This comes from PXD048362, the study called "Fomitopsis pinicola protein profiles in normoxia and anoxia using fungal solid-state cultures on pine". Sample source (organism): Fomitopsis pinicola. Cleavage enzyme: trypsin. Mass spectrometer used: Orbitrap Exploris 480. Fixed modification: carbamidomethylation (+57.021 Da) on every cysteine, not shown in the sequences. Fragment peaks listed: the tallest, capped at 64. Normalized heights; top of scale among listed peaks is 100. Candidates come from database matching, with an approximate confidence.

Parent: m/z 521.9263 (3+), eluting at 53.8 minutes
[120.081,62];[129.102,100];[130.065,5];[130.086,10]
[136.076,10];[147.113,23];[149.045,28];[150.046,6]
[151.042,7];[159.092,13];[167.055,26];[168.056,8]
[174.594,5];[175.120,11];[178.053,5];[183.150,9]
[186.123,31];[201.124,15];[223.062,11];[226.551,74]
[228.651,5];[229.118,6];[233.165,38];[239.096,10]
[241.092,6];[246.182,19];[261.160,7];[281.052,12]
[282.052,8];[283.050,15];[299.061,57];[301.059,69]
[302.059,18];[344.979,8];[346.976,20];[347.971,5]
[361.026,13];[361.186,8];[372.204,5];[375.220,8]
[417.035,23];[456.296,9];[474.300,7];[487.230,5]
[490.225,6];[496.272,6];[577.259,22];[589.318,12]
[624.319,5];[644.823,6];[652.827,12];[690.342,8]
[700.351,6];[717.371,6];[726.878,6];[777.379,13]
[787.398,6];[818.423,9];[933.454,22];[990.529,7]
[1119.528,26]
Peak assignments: y1 = 175.12, y3 = 361.19, y4 = 490.23, y5 = 577.26, y6 = 690.34, y7 = 787.40, y9^2 = 487.23, b2 = 229.12, b7 = 777.38, a2 = 201.12, imm(F) = 120.08
Best candidate: DLSKFDAPLSEADR (prob. 0.99)
Chemical formula: C67H106N18O25 | Calculated monoisotopic mass: 1562.7577 Da | Mass error: -0.4 ppm | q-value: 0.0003 | Source protein: NAD-binding protein (FOMPIDRAFT_146037, S8F2Q5) | Position in protein: 42-55 | Observed mass: 1562.757 Da | Order not fixed by the main ion series: D1-L2, S3-F5, D6-A7, A12-D13